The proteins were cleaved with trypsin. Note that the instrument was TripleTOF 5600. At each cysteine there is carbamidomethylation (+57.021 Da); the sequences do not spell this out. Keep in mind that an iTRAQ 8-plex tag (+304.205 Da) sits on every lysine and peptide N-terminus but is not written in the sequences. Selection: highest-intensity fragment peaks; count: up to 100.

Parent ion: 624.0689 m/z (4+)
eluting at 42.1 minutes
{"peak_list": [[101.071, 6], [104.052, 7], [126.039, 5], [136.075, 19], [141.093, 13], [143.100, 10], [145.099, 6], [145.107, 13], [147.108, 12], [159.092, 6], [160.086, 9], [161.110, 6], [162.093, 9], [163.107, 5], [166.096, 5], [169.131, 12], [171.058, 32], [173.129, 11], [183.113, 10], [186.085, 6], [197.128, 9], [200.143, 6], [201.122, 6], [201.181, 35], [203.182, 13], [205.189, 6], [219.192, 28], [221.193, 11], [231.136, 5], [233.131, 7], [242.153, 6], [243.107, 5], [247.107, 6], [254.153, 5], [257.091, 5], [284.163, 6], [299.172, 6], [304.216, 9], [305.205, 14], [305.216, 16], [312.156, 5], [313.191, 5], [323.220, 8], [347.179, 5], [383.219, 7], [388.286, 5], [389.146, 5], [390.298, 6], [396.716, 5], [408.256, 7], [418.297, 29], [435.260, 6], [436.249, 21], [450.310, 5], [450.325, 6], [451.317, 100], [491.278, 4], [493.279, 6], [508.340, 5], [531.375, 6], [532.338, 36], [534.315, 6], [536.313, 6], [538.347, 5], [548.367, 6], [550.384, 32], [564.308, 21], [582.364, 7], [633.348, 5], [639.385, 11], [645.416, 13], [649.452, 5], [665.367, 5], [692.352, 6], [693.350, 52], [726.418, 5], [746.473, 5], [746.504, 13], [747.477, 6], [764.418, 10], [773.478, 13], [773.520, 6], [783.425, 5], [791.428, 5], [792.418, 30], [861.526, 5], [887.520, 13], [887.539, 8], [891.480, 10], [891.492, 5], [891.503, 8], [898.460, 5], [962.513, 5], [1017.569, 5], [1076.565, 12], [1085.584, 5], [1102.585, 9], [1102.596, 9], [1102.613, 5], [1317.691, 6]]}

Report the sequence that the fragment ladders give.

The 4+ precursor ion, m/z 624.0689, has neutral mass 2492.246 Da.

y series, C-terminal residue first, counted from water plus a proton (19.018):
y1 451.317: +432.299 = K(+304.21)
y2 582.364: +131.047 = M
y3 639.385: +57.021 = G
y4 726.418: +87.033 = S
y5 783.425: +57.007 = G
y6 898.460: +115.035 = D
Gap from the last y ion to MH+: 1594.79 = a gap, left open

b ions read from the N-terminal end; the starting point is a proton (1.007):
b1 436.249: +435.242 = M with the terminal +304.21
b2 564.308: +128.059 = Q
b3 693.350: +129.042 = E
b4 792.418: +99.068 = V
b5 891.492: +99.074 = V
b6 962.513: +71.021 = A
b7 1076.565: +114.052 = N
b9 1317.691: +241.126 = a gap that could be L/I + Q

Across the two ladders, b 1317.691 to the complement of y 898.460: 278.11 = a gap that could be D + Y, or F + M

Combined: MQEVVAN[gap 241.126][gap 278.11]DGSGMK. These steps give only the mass of each gap.

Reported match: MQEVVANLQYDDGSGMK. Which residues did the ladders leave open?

Gap 241.126 -> LQ (241.143)
Gap 278.11 -> YD (278.090)
The peptide's calculated mass is 2492.250 Da.

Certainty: 0.99
Marked peaks: 101.071: immonium Q | 104.052: immonium M | 136.075: immonium Y | 383.219: y5-H2O^2+ | 408.256: a1 | 436.249: b1 | 451.317: y1 | 536.313: a2 | 564.308: b2 | 582.364: y2 | 639.385: y3 | 665.367: a3 | 693.350: b3 | 726.418: y4 | 783.425: y5 | 792.418: b4 | 891.492: b5 | 898.460: y6 | 962.513: b6 | 1076.565: b7 | 1317.691: b9